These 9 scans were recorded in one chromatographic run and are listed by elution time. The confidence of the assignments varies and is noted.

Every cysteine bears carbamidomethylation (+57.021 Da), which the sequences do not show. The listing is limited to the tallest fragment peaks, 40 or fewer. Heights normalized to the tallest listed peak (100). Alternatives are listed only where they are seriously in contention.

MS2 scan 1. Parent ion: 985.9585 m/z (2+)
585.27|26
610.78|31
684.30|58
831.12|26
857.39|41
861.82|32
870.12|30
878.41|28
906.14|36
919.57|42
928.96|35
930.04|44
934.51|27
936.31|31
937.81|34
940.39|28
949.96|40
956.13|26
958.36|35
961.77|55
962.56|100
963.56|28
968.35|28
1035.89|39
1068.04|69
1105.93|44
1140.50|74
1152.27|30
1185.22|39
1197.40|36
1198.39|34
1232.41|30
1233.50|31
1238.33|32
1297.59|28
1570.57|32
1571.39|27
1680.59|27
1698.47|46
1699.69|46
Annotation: y8 857.39, b9-NH3 870.12, y18^2+ 949.96, y9-H2O 968.35, y11 1140.50, b12-H2O 1152.27, y12 1197.40, y12 isotope 1198.39, b16 1570.57, b16 isotope 1571.39, b17-H2O 1680.59
Candidates:
1. ASEQEEVGGPEGSEALQPR as its M+1 isotope [tentative, 60%]

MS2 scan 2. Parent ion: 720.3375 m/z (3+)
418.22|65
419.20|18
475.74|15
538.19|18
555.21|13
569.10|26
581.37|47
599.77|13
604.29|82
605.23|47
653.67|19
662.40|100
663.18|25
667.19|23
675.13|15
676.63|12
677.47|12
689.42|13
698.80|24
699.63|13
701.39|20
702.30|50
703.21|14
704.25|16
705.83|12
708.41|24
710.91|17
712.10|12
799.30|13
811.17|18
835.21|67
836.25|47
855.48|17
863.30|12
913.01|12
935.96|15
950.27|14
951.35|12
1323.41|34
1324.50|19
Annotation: y7^2+ 418.22, y8^2+ 475.74, y4 538.19, b5 555.21, b10^2+ or y10^2+ 569.10, b12^2+ 662.40, y5 667.19, b13^2+ 710.91, b15^2+ 811.17, y7 835.21, y8 950.27, b12 1323.41, b12 isotope 1324.50
Candidates:
1. VDQVLHTQTDADPAEEYAR as its M+1 isotope [fair, 75%]

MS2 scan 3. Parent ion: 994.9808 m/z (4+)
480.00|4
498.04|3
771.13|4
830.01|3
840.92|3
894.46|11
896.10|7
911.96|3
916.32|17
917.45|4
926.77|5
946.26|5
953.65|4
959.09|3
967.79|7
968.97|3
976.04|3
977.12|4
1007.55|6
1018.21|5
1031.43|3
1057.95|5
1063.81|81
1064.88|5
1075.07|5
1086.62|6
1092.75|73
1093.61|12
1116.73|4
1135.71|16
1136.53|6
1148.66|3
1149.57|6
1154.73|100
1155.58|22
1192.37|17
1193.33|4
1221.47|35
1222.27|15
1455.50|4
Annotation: y23^3+ 840.92, y19^2+ 1018.21, y30^3+ 1063.81, y20^2+ 1075.07, y31^3+ 1092.75, y32^3+ 1135.71, y33^3+ 1154.73, y34^3+ 1192.37, y35^3+ 1221.47
Candidates:
1. EWSLGESPAGGEEQDKQNAN(deam)SQLSTLFVEKPQTGSVK [tentative, 40%]
2. EWSLGESPAGGEEQDKQNANSQLSTLFVEKPQ(deam)TGSVK [speculative, 10%]
3. EWSLGESPAGGEEQDKQNANSQ(deam)LSTLFVEKPQTGSVK [speculative, 10%]
4. EWSLGESPAGGEEQDKQN(deam)ANSQLSTLFVEKPQTGSVK [speculative, 10%]
Too few site-determining ions to place the modification firmly.

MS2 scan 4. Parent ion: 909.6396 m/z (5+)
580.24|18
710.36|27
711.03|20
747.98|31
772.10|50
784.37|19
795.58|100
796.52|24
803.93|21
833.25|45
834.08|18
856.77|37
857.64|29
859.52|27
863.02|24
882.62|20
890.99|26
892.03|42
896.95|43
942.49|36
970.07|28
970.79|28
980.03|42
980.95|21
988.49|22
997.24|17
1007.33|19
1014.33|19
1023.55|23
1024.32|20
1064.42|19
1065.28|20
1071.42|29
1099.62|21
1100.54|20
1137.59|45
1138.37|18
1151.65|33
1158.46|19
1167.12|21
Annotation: b20^3+ 772.10, b21^3+ 795.58, y8 or b22^3+ 833.25, y15^2+ 859.52, b15^2+ 882.62, y17^2+ 988.49, b18^2+ 1065.28, b30^3+ 1137.59, y21^2+ 1151.65
Candidates:
1. RHEAFESDLAAHQDRVEHIAALAQ(deam)ELNELDYHEAASVNSR as its M+1 isotope [tentative, 45%]
2. RHEAFESDLAAHQ(deam)DRVEHIAALAQELNELDYHEAASVNSR as its M+1 isotope [speculative, 25%]

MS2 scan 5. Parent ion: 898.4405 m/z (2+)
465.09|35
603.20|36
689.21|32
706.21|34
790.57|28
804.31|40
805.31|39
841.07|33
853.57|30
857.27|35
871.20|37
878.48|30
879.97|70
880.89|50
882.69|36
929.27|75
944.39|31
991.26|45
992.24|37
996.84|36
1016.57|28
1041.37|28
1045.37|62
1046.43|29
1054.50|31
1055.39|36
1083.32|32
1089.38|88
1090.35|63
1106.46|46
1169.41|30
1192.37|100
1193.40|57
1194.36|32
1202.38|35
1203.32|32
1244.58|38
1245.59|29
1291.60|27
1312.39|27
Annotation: none made
Candidates: unknown

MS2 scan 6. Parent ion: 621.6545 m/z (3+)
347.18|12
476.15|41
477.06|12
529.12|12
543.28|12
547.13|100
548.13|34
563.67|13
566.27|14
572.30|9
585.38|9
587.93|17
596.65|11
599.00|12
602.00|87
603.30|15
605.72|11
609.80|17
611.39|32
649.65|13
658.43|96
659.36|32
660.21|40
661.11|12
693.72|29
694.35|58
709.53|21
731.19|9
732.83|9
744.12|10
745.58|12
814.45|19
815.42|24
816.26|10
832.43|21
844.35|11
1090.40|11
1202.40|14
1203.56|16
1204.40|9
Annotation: y3 347.18, y4 476.15, y4 isotope 477.06, y5-H2O 529.12, y5 547.13, y5 isotope 548.13, y10^2+ 566.27, b11^2+ 602.00, b12^2+ 658.43, y6 660.21, y6 isotope 661.11, b13^2+ 694.35, y13^2+ 709.53, b7 731.19, y15^2+ 814.45, b8 or b16^2+ 844.35, b11 1202.40
Candidates:
1. FSPLTANLMNLLAEN(deam)GR as its M+1 isotope [good, 85%]

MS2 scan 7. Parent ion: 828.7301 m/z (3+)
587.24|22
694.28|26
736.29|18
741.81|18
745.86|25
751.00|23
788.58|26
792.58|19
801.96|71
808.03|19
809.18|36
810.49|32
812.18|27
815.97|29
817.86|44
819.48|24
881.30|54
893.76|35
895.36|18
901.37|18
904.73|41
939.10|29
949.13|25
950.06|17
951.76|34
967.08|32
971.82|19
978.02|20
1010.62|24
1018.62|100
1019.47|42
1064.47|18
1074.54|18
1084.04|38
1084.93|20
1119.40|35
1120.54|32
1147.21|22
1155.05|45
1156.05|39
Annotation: b6 587.24, b14-H2O^2+ 736.29, b15^2+ 801.96, y8 881.30, y17^2+ 949.13, b19^2+ 1018.62, b10 1074.54, b20^2+ 1084.04, b21^2+ 1119.40, b22^2+ 1155.05
Candidates:
1. ACGANLPENFSISQIFSQAMAAR as its M+1 isotope [tentative, 40%]

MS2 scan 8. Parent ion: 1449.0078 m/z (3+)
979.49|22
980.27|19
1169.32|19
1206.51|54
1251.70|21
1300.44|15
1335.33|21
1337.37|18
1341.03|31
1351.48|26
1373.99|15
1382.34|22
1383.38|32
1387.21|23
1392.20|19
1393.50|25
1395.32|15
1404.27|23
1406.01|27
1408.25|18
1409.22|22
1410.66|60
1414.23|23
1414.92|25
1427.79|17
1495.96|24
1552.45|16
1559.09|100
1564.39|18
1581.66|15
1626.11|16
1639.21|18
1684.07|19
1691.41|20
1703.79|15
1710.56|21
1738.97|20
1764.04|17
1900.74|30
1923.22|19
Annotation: y9 979.49, y11 1206.51, y22^2+ or b23-H2O^2+ 1251.70, b25^2+ 1382.34, y14 1581.66
Candidates:
1. TASIKPEVALLDTQDMENMSDDDGWEFVNLGDQQSFGIK as its M+1 isotope [tentative, 40%]

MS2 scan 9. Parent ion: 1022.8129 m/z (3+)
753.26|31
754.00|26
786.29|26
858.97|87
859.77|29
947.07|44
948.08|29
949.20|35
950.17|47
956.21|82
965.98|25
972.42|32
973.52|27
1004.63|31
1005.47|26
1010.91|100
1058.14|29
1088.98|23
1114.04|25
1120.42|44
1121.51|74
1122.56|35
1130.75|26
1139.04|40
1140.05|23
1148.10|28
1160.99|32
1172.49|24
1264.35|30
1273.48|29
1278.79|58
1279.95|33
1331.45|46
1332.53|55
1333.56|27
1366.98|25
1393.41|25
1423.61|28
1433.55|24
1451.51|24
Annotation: none made
Candidates: not identified

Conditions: Protease for the digest: trypsin. These are CID spectra. Fragment m/z values are accurate only to about 0.5.